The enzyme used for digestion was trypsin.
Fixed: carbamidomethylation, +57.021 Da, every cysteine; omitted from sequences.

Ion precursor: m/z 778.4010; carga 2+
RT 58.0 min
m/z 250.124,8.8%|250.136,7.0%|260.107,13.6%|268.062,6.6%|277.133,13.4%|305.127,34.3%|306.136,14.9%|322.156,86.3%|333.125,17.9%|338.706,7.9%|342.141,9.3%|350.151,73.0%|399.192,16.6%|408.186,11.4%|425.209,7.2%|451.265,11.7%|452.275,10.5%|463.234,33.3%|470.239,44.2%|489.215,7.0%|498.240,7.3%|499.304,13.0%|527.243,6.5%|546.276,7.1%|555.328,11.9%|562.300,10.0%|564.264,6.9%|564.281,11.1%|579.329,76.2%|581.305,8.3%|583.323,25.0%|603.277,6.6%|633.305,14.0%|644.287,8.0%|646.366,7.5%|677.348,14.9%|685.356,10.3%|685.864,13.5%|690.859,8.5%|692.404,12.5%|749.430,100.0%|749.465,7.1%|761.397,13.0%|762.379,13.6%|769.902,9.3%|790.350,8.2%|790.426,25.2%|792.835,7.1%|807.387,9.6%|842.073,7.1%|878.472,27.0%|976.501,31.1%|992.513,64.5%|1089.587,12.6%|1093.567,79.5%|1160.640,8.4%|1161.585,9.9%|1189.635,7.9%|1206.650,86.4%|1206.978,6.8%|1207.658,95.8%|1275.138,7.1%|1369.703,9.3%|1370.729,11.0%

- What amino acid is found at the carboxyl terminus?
  Residue: arginine (R).

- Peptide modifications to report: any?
  Negative.

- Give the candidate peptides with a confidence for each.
  WYLTNEGIQYLR 99%

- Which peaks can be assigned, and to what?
  451.265 y3, 579.329 y4, 692.404 y5, 749.430 y6, 878.472 y7, 992.513 y8, 1093.567 y9, 1206.650 y10, 1369.703 y11, 685.356 y11++, 350.151 b2, 463.234 b3, 564.281 b4, 562.300 y4-NH3, 1189.635 y10-NH3, 546.276 b4-H2O, 790.350 b6-NH3, 322.156 a2, 685.864 y11++ isotope, 1207.658 y10 isotope

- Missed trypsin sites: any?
  The peptide contains none.

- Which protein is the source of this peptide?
  Small ribosomal subunit protein eS10 (RPS10, P46783), residues 69 to 80.

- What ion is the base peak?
  m/z 749.430: y6, the last 6 residues (GIQYLR), charge 1+.

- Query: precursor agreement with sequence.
  Calculated m/z 778.3988 implies an error of +2.8 ppm.